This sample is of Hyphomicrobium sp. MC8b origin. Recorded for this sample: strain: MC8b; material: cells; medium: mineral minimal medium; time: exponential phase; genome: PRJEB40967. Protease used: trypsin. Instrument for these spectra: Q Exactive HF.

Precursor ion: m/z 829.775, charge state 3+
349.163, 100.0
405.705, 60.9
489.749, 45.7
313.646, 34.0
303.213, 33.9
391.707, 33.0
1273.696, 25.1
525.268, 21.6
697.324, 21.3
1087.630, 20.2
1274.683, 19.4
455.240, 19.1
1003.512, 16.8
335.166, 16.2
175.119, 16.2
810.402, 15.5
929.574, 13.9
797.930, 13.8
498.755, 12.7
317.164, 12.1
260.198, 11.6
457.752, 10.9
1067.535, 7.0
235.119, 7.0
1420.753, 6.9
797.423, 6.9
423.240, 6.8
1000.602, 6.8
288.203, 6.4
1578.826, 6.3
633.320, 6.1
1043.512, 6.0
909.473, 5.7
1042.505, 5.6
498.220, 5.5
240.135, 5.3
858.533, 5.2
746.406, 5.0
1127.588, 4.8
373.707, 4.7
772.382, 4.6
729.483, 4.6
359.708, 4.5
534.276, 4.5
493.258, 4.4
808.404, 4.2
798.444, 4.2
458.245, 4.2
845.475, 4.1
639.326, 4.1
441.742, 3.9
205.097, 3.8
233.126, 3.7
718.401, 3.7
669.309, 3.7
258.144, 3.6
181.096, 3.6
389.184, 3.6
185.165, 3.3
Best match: RM[+15.9949]GHAGAIVSAFGESAAEKVEILK
Certainty: near certain
PTMs: oxidation on M2
Explained intensity: 64%
Cleavages seen: 14 of 23
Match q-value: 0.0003
Measured neutral mass: 2486.303 Da
Assignments:
  260.198 y2
  729.483 y6
  858.533 y7
  929.574 y8
  1000.602 y9
  1087.630 y10
  1273.696 y12
  1420.753 y13
  746.406 y14++
  1578.826 y15
  498.220 b4
  313.646 b6++
  697.324 b7
  349.163 b7++
  810.402 b8
  405.705 b8++
  909.473 b9
  455.240 b9++
  498.755 b10++
  1067.535 b11
  534.276 b11++
  633.320 b7-CH4SO
  845.475 b9-CH4SO
  489.749 b10-H2O++
  525.268 b11-H2O++
  205.097 int FG
  240.135 int EK-H2O
  258.144 int EK